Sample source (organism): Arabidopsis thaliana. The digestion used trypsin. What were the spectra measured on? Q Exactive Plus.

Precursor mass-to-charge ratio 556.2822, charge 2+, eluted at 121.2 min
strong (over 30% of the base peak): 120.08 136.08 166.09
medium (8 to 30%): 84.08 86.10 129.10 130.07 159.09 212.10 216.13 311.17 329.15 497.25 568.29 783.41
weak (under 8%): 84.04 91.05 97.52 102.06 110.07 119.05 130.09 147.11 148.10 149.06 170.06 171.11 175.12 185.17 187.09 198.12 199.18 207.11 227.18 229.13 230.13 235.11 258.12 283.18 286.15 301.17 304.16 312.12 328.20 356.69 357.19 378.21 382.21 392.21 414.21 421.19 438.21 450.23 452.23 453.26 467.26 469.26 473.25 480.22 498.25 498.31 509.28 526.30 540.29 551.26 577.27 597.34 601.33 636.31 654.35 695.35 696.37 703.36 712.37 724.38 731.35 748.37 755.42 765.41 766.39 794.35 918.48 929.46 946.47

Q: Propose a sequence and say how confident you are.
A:
1. SKPNVWAYF: good, 95%

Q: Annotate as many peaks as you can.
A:
- 84.08: imm(K-NH3)
- 120.08: imm(F)
- 136.08: imm(Y)
- 159.09: imm(W)
- 166.09: y(1)
- 198.12: b(2)-H2O
- 207.11: internal AY-CO
- 212.10: internal PN
- 216.13: b(2)
- 230.13: internal WA-CO
- 235.11: internal AY
- 258.12: internal WA
- 286.15: internal VW
- 311.17: internal PNV
- 329.15: y(2)
- 356.69: b(6)++
- 357.19: internal VWA
- 392.21: b(7)++
- 421.19: internal WAY
- 497.25: internal PNVW
- 509.28: b(5)-NH3
- 526.30: b(5)
- 568.29: internal PNVWA
- 695.35: b(6)-NH3
- 712.37: b(6)
- 731.35: internal PNVWAY
- 755.42: a(7)
- 766.39: b(7)-NH3
- 783.41: b(7)
- 918.48: a(8)
- 929.46: b(8)-NH3
- 946.47: b(8)